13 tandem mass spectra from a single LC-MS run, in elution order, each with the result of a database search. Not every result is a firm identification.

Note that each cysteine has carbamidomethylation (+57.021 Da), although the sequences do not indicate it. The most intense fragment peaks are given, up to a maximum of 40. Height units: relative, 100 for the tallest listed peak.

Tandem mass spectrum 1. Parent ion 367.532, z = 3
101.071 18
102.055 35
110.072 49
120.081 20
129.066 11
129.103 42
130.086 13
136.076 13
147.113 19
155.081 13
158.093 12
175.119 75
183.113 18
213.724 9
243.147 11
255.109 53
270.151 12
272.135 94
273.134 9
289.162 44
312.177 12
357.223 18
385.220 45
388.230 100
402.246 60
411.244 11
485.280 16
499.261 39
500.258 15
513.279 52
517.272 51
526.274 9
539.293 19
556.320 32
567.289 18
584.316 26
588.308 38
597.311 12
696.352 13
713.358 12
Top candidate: DRLQAEVNR
Estimated confidence: confident
Elemental formula: C44H77N17O16
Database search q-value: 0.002
Observed mass: 1099.574 Da
What each peak is: y3 388.230; b2 272.135; y1 175.119; b2-NH3 255.109; b4 513.279; y4 517.272; b3 385.220; y2 289.162; y4-H2O 499.261; y5 588.308; imm E 102.055; a5 556.320; b5 584.316; imm Q 101.071; b5-NH3 567.289; a3 357.223; a4 485.280; y1-NH3 158.093; b6 713.358

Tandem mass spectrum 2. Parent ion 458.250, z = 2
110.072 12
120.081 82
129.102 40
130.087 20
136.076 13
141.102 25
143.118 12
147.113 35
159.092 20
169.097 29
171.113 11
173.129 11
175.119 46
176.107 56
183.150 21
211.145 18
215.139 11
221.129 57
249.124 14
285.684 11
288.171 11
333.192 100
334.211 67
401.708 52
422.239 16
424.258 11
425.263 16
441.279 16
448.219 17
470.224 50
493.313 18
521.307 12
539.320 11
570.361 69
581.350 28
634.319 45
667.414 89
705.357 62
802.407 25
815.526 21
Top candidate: LPASVDWK
Estimated confidence: confident
Elemental formula: C43H66N10O12
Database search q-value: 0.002
Observed mass: 914.485 Da
What each peak is: y2 333.192; y6 705.357; y7++ 401.708; internal PASVD 470.224; y5 634.319; y1-H2O 129.102; y1 147.113; y7 802.407; a2 183.150; y1-NH3 130.087; imm W 159.092; b2 211.145; y3 448.219

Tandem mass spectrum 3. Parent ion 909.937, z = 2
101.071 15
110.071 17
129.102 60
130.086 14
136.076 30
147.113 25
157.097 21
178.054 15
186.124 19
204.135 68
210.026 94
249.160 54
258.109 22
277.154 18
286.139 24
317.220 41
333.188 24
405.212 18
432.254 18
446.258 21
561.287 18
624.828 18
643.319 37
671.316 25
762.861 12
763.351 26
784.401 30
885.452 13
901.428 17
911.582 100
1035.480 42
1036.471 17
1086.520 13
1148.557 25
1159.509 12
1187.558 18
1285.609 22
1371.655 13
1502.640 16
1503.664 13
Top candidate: unknown
Observed mass: 1817.859 Da

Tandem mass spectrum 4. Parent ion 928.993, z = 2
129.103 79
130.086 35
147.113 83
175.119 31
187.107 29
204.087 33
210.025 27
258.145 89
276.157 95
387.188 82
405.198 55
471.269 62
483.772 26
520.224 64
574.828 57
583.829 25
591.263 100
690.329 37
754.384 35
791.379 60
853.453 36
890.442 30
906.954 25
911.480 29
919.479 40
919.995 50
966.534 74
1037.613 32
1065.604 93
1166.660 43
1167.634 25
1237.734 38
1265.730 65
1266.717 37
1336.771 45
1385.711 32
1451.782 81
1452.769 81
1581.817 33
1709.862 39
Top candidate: SVAGRPGEVIVTVADEEK selected as M+1
Estimated confidence: confident
Elemental formula: C79H134N22O29
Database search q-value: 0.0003
Observed mass: 1855.971 Da (M+1 peak)
What each peak is: y5 591.263; y2 276.157; b11 1065.604; b3 258.145; y1 147.113; y3-H2O 387.188; b15 1451.782; y1-H2O 129.103; b10 966.534; b13 1265.730; y4 520.224; b5 471.269; y7 791.379; b12-H2O++ 574.828; y3 405.198; b14 1336.771; b12 1166.660; prec-H2O++ 919.479; b17 1709.862; a13 1237.734; y6 690.329; b9 853.453; b8 754.384; y1-NH3 130.086; y15-NH3 1581.817; y13 1385.711; a11 1037.613; y8 890.442; b2 187.107; b10++ 483.772; b12++ 583.829

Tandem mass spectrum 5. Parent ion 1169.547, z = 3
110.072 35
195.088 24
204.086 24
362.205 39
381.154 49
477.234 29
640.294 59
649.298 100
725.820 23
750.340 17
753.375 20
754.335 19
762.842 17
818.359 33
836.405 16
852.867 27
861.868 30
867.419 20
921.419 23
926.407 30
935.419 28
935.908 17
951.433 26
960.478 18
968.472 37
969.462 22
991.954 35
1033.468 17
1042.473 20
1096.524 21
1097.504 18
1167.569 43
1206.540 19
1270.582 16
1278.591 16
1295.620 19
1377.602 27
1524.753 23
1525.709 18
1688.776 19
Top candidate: HGADIRADDEN[+0.9840]KDGQVFLTQQAQTNIYDSQK
Estimated confidence: possible
Not ruled out: HGADIRADDENKDGQ[+0.9840]VFLTQQAQTNIYDSQK - unlikely
The fragments leave the site open.
Observed mass: 3505.619 Da
What each peak is for the leading candidate: y5 640.294; b4 381.154; y10 1167.569; y3 362.205; y8 968.472; imm H 110.072; b18++ 991.954; b17-H2O++ 926.407; y4 477.234; b17++ 935.419; b16-H2O++ 852.867; b9 951.433; b2 195.088; y13 1524.753; y9 1096.524; b19++ 1042.473; y7 867.419; y6 753.375; y11 1295.620; b20-H2O++ 1097.504; b19-H2O++ 1033.468; y22++ 1278.591; b8 836.405

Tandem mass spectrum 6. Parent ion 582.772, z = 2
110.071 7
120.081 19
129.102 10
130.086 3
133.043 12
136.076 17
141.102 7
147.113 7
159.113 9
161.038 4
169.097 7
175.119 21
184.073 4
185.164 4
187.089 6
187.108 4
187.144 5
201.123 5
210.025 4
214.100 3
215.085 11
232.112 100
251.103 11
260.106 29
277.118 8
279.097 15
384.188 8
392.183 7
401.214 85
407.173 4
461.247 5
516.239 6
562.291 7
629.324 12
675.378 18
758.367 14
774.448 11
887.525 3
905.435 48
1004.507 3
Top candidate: unknown
Observed mass: 1163.529 Da

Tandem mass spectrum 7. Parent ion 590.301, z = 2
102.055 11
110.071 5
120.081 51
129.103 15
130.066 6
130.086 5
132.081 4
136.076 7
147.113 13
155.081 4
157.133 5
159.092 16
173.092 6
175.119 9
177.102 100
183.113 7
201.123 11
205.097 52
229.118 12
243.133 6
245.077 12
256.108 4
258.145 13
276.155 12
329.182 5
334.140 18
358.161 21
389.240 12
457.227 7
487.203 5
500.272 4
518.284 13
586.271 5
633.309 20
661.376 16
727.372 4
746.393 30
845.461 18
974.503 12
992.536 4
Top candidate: GFEVLDEIEK selected as M+1
Estimated confidence: confident
Elemental formula: C53H83N11O19
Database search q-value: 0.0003
Observed mass: 1178.587 Da (M+1 peak)
What each peak is: a2 177.102; b2 205.097; imm F 120.081; y6 746.393; internal LDE 358.161; y5 633.309; b3 334.140; y7 845.461; y1-H2O 129.103; y2-H2O 258.145; y1 147.113; y4 518.284; y8 974.503; internal EV 229.118; y2 276.155; internal DE 245.077; y3 389.240; internal EV-CO 201.123; imm E 102.055; internal EVLD 457.227; internal EI 243.133; internal DEIE 487.203; y1-NH3 130.086; y4-H2O 500.272

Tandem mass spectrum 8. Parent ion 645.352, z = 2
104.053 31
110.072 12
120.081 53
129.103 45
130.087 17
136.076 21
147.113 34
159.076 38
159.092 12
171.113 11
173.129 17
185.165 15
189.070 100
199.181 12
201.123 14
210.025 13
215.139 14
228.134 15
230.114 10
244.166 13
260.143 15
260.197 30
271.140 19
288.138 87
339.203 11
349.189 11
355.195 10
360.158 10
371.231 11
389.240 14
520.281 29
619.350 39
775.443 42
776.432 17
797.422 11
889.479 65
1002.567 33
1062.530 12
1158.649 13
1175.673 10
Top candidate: MGVLNGVVMELK
Estimated confidence: confident
Elemental formula: C56H100N14O16S2
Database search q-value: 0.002
Observed mass: 1288.689 Da
What each peak is: b2 189.070; b3 288.138; y8 889.479; y1-H2O 129.103; y7 775.443; y5 619.350; y1 147.113; y9 1002.567; imm M 104.053; y2 260.197; y4 520.281; internal NGV 271.140; y1-NH3 130.087; a3 260.143; internal LN 228.134; y3 389.240; y11 1158.649; y3-H2O 371.231; internal VME 360.158

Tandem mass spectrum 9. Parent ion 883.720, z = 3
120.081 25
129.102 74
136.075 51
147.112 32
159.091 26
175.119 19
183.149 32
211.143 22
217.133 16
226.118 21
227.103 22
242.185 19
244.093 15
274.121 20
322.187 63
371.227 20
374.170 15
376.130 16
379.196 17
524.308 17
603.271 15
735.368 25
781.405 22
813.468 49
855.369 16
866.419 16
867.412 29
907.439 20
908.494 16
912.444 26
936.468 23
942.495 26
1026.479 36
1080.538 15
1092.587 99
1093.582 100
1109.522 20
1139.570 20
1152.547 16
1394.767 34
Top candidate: AGSCPECQSTGPFEINMEQTLYK selected as M+2
Estimated confidence: probable
Elemental formula: C111H171N29O40S3
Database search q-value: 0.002
Observed mass: 2648.138 Da (M+2 peak)
What each peak is: y1-H2O 129.102; imm Y 136.075; y8 1026.479; y1 147.112; y7 912.444; imm F 120.081; y6 781.405; y9 1139.570; y4 524.308; b4 376.130; internal PFE 374.170

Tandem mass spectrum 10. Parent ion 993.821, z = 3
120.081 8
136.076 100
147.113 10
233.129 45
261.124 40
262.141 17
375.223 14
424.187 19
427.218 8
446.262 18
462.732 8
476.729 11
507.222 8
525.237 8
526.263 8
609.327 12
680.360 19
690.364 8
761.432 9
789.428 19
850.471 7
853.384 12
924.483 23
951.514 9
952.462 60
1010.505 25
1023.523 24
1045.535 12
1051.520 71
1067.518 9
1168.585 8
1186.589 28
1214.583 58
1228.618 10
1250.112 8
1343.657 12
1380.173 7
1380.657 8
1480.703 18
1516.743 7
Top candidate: VSNICLGTMTFGTTDKGPMALFYNNPK selected as M+2
Estimated confidence: unlikely
Observed mass: 2978.441 Da (M+2 peak)
What each peak is: imm Y 136.076; y1 147.113; imm F 120.081; y12++ 690.364

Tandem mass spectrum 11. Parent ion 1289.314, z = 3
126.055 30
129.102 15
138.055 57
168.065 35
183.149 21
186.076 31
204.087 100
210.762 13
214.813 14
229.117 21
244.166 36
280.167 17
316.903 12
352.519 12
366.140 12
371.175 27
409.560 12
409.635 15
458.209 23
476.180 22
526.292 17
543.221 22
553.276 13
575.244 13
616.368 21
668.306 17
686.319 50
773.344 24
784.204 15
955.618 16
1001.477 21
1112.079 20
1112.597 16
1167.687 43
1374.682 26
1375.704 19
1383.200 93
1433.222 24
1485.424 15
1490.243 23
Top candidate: VESPICSIDVPSGWDVENGDENGLKPDLLISLTAPK selected as M+1
Estimated confidence: probable
Elemental formula: C169H270N42O59S
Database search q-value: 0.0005
Observed mass: 3864.920 Da (M+1 peak)
What each peak is: y26++ 1383.200; b6 686.319; y11 1167.687; y2 244.166; internal PIC 371.175; y26-NH3++ 1374.682; b7 773.344; internal SPIC 458.209; y28++ 1490.243; internal PSGWD 543.221; internal CSID 476.180; y6 616.368; b2 229.117; b9 1001.477; y21++ 1112.079; b5 526.292; b6-H2O 668.306; y9 955.618; y1-H2O 129.102

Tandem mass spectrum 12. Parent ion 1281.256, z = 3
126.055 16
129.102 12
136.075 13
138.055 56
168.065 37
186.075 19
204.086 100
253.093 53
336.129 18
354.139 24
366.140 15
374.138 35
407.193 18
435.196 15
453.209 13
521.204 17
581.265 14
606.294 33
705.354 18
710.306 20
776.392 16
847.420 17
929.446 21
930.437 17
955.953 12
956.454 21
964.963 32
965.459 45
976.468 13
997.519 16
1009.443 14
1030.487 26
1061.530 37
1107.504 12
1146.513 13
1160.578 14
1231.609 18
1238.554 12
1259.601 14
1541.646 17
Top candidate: DHTVQEGLEHIGIWNQAMLQSTDMMEAAVAQMQ[+0.9840]K
Estimated confidence: probable
Not ruled out: DHTVQEGLEHIGIWNQAMLQSTDMMEAAVAQ[+0.9840]MQK - unlikely
The fragments leave the site open.
Elemental formula: C162H257N45O55S4
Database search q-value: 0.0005
Observed mass: 3840.746 Da
What each peak is for the leading candidate: b2 253.093; b17++ isotope 965.459; y5 606.294; b17++ 964.963; b18++ 1030.487; b3 354.139; b17-NH3++ 956.454; b16++ 929.446; b6 710.306; y3 407.193; y6 705.354; a11 1231.609; b3-H2O 336.129; y8 847.420; y14 1541.646; y7 776.392; b4-H2O 435.196; b11 1259.601; b9 1009.443; b5 581.265; b10 1146.513; b4 453.209; y9 976.468; b17-H2O++ 955.953; y1-H2O 129.102; y11 1238.554; y10 1107.504

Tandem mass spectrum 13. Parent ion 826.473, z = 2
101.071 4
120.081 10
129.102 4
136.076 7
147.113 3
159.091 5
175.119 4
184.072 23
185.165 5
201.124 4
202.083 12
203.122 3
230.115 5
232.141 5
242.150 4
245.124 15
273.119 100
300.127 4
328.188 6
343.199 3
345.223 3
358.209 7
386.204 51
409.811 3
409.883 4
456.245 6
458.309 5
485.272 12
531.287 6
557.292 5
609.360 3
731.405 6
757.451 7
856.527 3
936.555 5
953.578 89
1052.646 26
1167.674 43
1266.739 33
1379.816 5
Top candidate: [+43.0058]-TGAIVDVPVGLELLGR
Estimated confidence: probable
Elemental formula: C73H126N20O23
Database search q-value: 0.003
Observed mass: 1650.931 Da
What each peak is: b3 273.119; y9 953.578; b4 386.204; y11 1167.674; y12 1266.739; y10 1052.646; b2-H2O 184.072; a3 245.124; b5 485.272; b2 202.083; a4 358.209; y7 757.451; internal IVD 328.188; y4 458.309; y13 1379.816; y2 232.141; y9-NH3 936.555; y1 175.119; internal GAI 242.150; internal PVGLEL 609.360; y3 345.223; y8 856.527

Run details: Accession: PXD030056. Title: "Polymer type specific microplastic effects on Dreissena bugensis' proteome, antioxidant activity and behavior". The sample was sourced from Dreissena rostriformis bugensis. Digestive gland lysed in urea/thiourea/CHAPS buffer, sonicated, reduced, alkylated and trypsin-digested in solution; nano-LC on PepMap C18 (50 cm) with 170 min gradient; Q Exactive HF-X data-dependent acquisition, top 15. For digestion, trypsin was used. Instrument: Q Exactive HF-X.